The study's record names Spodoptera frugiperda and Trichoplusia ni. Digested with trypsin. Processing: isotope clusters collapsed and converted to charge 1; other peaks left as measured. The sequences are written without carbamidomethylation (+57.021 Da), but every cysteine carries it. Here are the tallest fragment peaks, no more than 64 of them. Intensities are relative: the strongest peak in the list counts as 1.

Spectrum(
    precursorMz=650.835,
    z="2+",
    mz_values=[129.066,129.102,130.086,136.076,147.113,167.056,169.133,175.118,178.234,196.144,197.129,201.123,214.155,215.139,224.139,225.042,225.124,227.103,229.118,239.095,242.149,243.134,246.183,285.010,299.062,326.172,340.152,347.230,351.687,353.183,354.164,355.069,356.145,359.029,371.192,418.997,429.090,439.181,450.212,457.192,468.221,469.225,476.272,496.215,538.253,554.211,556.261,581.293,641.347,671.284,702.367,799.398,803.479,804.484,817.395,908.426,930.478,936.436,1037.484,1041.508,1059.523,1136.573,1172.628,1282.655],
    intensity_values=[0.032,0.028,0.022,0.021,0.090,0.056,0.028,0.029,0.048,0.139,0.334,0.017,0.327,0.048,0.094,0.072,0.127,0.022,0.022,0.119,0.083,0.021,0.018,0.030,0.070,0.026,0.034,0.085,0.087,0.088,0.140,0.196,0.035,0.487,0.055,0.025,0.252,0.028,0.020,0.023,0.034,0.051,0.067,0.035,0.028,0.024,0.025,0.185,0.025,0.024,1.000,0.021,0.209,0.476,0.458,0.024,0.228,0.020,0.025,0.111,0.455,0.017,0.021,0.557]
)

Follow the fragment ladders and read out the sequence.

The precursor ion at m/z 650.835 carries charge 2+, so its neutral mass is 1299.655 Da.

Reading the y ions from the C-terminus, with water plus a proton (19.018) as the start:
y1 147.113: +128.095 = K
y2 246.183: +99.070 = V
y3 347.230: +101.047 = T
y4 476.272: +129.042 = E
y6 702.367: +226.095 = possibly E + P (order not shown)
y7 817.395: +115.028 = D
y8 930.478: +113.083 = L/I
y9 1059.523: +129.045 = E
Beyond the last y ion, up to the whole peptide (MH+): 241.14 = possibly L/I + Q (order not shown)

From a start of one proton (1.007), the b ions read from the N-terminal end:
b2 242.149: +241.142 = possibly L/I + Q (order not shown)
b3 371.192: +129.043 = E

Together the steps give [gap 241.142]ELD[gap 226.095]ETVK, with each open stretch written as its mass. Mass does not tell L from I, so L stands for either.

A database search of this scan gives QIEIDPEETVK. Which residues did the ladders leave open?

Gap 241.142 -> QI (241.143)
Gap 226.095 -> PE (226.095)
Peptide mass: 1299.656 Da (calculated).

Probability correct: 99%
Annotation:
| m/z | ion |
|---|---|
| 129.102 | y_1-H2O |
| 130.086 | y_1-NH3 |
| 147.113 | y_1 |
| 201.123 | int. TV |
| 214.155 | a_2 |
| 215.139 | int. IE-CO |
| 224.139 | b_2-H2O |
| 225.124 | b_2-NH3 |
| 227.103 | int. PE |
| 229.118 | int. ID |
| 242.149 | b_2 |
| 243.134 | int. IE |
| 246.183 | y_2 |
| 326.172 | int. IDP |
| 347.230 | y_3 |
| 351.687 | y_6²⁺ |
| 353.183 | b_3-H2O |
| 354.164 | b_3-NH3 |
| 356.145 | int. PEE |
| 371.192 | b_3 |
| 457.192 | int. PEET |
| 476.272 | y_4 |
| 556.261 | int. PEETV |
| 581.293 | b_5-H2O |
| 702.367 | y_6 |
| 817.395 | y_7 |
| 930.478 | y_8 |
| 936.436 | b_8-H2O |
| 1037.484 | b_9-H2O |
| 1041.508 | y_9-H2O |
| 1059.523 | y_9 |